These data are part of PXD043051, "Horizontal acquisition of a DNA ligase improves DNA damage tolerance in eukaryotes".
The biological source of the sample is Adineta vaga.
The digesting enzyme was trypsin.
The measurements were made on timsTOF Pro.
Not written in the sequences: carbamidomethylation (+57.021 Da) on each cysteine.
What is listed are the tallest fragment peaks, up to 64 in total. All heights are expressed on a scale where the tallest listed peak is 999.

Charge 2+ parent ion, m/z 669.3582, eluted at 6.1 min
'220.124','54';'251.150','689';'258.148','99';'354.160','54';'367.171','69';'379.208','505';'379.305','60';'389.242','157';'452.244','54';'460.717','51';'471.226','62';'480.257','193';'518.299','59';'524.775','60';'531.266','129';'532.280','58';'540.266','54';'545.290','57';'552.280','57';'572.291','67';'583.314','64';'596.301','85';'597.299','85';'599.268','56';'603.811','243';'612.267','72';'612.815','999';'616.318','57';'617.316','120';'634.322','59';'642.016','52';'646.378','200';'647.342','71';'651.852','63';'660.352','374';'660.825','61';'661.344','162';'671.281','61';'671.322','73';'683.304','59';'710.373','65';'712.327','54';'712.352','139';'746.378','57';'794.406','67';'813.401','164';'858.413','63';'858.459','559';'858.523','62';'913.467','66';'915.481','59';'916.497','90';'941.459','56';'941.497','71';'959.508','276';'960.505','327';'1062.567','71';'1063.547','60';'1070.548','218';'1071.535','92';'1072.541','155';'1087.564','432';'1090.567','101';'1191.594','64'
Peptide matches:
1) LHQTPDKELEK, almost certain, 99%
PTMs: none
Formula: C58H96N16O20
Calculated monoisotopic mass: 1336.6987 Da
Error: +2.4 ppm
Bonds covered: 8 of 10
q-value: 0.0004
Peak annotations:
251.150: b2
258.148: y2-H2O
367.171: internal-HQT
379.208: b3
389.242: y3
480.257: b4
583.314: internal-PDKEL
596.301: b10^2
603.811: y10-H2O^2
612.815: y10^2
646.378: y5
660.352: precursor-H2O^2
712.352: internal-PDKELE
858.459: y7
941.497: y8-H2O
959.508: y8
960.505: y8 iso1
1062.567: b9
1070.548: y9-NH3
1087.564: y9
1191.594: b10